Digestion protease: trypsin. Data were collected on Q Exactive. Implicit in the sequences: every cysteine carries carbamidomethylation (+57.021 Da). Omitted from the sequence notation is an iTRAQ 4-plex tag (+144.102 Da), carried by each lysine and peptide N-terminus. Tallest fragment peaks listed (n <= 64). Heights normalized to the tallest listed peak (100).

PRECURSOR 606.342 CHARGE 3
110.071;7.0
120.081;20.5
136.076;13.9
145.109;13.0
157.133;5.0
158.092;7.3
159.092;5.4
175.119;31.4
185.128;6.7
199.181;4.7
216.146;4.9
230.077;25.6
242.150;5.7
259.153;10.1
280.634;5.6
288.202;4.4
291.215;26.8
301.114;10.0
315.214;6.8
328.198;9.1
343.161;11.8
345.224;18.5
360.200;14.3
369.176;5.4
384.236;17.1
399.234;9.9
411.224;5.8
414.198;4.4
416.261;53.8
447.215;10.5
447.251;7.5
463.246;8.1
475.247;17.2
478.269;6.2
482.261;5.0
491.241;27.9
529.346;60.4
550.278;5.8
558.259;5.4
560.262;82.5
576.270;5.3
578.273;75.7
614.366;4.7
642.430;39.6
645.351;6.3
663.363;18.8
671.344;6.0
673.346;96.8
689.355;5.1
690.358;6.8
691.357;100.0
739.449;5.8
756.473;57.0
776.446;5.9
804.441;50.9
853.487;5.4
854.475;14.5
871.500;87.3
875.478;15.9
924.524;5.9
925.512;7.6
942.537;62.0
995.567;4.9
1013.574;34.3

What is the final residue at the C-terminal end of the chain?
Arginine, written R.

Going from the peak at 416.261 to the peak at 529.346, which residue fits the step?
It works out to 113.085, which fits leucine or isoleucine (L/I) (residue mass 113.084).

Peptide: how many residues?
Peptide length = 16 residues.

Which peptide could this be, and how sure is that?
1) NTMSLLAAN(+0.98)NLLAGLR 98%

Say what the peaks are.
- 145.109: tag ion
- 157.133: int LA-CO
- 158.092: y1-NH3+
- 175.119: y1+
- 185.128: int LA
- 230.077: int N(+0.98)N
- 242.150: int LAG
- 259.153: b1+
- 288.202: y2+
- 301.114: int AN(+0.98)N
- 328.198: y3-NH3+
- 343.161: int N(+0.98)NL
- 345.224: y3+
- 360.200: b2+
- 399.234: y4-NH3+
- 414.198: int AN(+0.98)NL
- 416.261: y4+
- 463.246: a3+
- 491.241: b3+
- 529.346: y5+
- 550.278: a4+
- 560.262: b4-H2O+
- 578.273: b4+
- 642.430: y6+
- 663.363: a5+
- 673.346: b5-H2O+
- 691.357: b5+
- 739.449: y7-NH3+
- 756.473: y7+
- 776.446: a6+
- 804.441: b6+
- 854.475: y8-NH3+
- 871.500: y8+
- 875.478: b7+
- 925.512: y9-NH3+
- 942.537: y9+
- 1013.574: y10+